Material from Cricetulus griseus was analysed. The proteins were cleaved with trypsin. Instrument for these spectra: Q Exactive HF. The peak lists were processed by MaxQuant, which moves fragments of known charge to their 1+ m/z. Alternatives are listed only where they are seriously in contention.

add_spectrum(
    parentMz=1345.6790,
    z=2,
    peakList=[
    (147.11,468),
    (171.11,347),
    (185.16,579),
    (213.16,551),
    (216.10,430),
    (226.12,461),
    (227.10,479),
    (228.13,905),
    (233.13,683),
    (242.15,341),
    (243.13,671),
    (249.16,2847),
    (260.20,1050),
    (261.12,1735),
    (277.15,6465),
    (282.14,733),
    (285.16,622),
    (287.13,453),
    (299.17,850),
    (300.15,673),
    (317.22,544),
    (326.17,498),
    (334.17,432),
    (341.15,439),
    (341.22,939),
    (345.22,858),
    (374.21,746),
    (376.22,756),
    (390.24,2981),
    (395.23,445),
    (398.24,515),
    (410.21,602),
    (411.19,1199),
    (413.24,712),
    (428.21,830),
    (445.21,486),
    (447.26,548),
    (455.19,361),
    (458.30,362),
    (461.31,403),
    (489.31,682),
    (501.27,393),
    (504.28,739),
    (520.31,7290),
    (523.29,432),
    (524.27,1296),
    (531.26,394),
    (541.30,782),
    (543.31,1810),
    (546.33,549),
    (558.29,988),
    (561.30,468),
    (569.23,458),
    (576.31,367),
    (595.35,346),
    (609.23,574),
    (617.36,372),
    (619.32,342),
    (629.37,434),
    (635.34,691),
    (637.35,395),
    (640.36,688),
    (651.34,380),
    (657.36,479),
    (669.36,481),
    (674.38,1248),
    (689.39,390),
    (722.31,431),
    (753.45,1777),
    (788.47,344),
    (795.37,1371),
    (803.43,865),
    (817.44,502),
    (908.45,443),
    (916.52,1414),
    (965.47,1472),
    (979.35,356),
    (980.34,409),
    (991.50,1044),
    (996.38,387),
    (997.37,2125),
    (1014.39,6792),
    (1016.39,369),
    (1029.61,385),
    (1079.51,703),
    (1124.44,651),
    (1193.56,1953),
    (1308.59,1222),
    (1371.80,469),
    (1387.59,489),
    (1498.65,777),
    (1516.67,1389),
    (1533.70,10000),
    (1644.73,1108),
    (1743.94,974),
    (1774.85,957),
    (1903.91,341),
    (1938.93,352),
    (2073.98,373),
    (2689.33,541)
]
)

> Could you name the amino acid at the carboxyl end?
Lysine (K)

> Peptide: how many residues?
Its length is 23 residues.

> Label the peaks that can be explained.
y1 (147.11) | y2 (260.20) | y4 (520.31) | y5 (635.34) | y6 (795.37) | y7 (908.45) | y8 (965.47) | y9 (1079.51) | y10 (1193.56) | y11 (1308.59) | y13 (1533.70) | y15 (1774.85) | y18 (2073.98) | b2 (277.15) | b3 (390.24) | b4 (489.31) | b5 (617.36) | b6 (674.38) | b8 (916.52) | y13-NH3 (1516.67) | y14-NH3 (1644.73) | b6-NH3 (657.36) | a2 (249.16) | a4 (461.31) | internal GL (171.11) | internal IV-CO (185.16) | internal IV (213.16) | internal QP (226.12) | internal VQ (228.13) | internal PY-CO (233.13) | internal LQ (242.15) | internal LE (243.13) | internal PY (261.12) | internal GLE-H2O (282.14) | internal VQG (285.16) | internal QGL (299.17) | internal GLE (300.15) | internal PQD (341.15) | internal IVQ (341.22) | internal PYI (374.21) | internal YIV (376.22) | internal IVQG (398.24) | internal GLEL (413.24) | internal QGLE (428.21) | internal PQDN (455.19) | internal YIVQ (504.28)

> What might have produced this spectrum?
1) IYIVQGLELQPQDNNGLC[Carbamidomethyl]DPYIK	0.99

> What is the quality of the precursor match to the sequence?
Error +0.5 ppm vs. calculated m/z 1345.6784.